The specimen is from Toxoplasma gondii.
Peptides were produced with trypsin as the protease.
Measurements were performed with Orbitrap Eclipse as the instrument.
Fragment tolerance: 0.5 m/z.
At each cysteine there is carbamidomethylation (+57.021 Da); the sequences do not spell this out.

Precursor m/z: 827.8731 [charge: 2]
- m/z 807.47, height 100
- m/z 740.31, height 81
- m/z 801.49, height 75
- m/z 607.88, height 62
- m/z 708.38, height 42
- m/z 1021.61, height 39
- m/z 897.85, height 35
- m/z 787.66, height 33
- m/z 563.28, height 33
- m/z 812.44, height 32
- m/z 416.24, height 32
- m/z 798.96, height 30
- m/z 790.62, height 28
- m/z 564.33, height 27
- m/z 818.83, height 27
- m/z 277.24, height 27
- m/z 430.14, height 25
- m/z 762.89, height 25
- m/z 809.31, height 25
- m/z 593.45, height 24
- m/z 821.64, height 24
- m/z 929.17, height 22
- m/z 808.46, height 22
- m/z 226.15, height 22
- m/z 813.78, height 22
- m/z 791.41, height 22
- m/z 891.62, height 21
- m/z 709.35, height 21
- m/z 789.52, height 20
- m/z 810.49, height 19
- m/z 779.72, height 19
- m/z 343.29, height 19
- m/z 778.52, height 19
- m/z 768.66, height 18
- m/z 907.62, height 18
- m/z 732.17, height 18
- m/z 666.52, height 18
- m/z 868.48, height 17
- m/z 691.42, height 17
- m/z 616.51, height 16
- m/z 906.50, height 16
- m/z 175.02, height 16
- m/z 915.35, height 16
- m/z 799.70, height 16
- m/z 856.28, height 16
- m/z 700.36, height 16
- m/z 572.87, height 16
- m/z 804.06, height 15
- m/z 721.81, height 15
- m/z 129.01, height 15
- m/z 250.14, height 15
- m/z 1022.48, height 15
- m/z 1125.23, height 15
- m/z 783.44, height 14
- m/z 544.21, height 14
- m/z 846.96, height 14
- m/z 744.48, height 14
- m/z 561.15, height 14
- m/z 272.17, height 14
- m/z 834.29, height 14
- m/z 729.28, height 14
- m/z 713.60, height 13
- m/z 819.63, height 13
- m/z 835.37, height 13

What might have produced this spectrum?
IDGSNM[Oxidation]DVVDYSAPR
P(correct): 99%

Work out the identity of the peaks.
807.47 y7, 708.38 y6, 1021.61 y9, 818.83 p-18^2, 430.14 y4, 593.45 y5, 808.46 y7+i, 709.35 y6+i, 343.29 y3, 691.42 y6-17, 906.50 y8, 175.02 y1, 1022.48 y9+i, 272.17 y2

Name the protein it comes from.
Cysteine repeat modular protein B (TGRH88_015880, A0A7J6KC99), residues 1979 to 1993.

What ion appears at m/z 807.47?
Peak m/z 807.47 -> y7: the last 7 residues (VDYSAPR), charge 1+.

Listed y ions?
y1, y2, y3, y4, y5, y6, y7, y8 and y9.

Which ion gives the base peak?
The peak at m/z 807.47 belongs to y7, i.e. the last 7 residues (VDYSAPR), charge 1+.